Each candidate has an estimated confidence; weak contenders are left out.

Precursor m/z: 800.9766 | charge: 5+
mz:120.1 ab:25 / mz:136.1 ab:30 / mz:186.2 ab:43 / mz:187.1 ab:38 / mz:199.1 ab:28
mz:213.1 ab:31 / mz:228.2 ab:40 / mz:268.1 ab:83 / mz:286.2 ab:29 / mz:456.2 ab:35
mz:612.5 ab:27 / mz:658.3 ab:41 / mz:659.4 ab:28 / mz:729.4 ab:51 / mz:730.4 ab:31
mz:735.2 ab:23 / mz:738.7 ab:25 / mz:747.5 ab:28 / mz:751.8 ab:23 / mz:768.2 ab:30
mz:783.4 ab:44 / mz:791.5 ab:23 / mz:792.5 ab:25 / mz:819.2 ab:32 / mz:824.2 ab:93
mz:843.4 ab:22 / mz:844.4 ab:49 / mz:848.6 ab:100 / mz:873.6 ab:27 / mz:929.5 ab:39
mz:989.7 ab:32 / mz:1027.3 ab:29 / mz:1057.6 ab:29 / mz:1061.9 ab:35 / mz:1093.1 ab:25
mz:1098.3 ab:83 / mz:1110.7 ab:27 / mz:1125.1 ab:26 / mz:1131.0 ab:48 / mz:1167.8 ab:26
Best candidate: unidentified
Neutral mass: 3999.847 Da

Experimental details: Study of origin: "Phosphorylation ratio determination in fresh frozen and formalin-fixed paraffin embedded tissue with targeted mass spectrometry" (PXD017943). This one is from Homo sapiens. Experimental condition: material: fresh frozen brain tissue; clinical group: normal brain. Source instrument: Orbitrap Fusion Lumos. MS2 resolution: low (0.5 m/z tolerance).